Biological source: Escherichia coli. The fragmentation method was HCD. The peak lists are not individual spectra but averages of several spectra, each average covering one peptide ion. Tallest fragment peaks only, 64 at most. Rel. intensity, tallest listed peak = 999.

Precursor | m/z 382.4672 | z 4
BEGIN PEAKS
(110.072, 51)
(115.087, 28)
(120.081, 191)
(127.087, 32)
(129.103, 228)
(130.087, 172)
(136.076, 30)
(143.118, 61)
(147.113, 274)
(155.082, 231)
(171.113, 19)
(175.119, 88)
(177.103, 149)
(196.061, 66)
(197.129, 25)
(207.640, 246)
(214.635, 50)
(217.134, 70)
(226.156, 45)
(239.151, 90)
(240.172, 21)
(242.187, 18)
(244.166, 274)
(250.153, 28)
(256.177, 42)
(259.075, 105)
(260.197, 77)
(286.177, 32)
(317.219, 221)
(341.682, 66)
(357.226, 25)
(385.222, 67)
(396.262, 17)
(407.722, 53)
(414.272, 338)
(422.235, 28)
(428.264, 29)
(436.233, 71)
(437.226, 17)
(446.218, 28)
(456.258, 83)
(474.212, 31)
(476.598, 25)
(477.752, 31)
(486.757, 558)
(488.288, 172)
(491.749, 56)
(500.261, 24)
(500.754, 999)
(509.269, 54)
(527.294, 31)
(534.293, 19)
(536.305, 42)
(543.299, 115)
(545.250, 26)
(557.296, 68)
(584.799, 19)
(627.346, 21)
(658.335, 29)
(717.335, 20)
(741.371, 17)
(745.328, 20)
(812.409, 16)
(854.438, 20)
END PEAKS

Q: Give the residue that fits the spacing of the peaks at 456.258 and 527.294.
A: The observed gap, 71.036, agrees with the residue mass of alanine (A), 71.037.

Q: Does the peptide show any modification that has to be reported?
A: No modifications to list.

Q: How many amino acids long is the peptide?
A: Its length is 14 residues.

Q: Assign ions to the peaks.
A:
500.754	b9^2+
414.272	y4
147.113	y1
207.640	y4^2+
155.082	int(PG)
129.103	y1-H2O
317.219	y3
120.081	b2-NH3^2+
130.087	y1-NH3
239.151	b2-NH3
456.258	b4
260.197	y2
436.233	b8^2+
557.296	b10^2+
385.222	b3
143.118	int(GL-CO)
491.749	b9-H2O^2+
407.722	b7^2+
256.177	b2
536.305	y10^2+
127.087	int(PG-CO)
527.294	b5
474.212	int(MRGE)
658.335	b6
428.264	a4
476.598	y13^3+
854.438	b8-NH3
171.113	int(GL)
242.187	y2-H2O
396.262	y4-H2O

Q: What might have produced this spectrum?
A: VREAAMRGEIPGLK
Chance of being right: 99%
Next best: none in contention

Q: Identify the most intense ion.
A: Ion b9^2+ is the peak at m/z 500.754: the first 9 residues (VREAAMRGE), charge 2+.

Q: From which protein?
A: Small ribosomal subunit protein uS14 (rpsN, P0AG59), residues 84 to 97.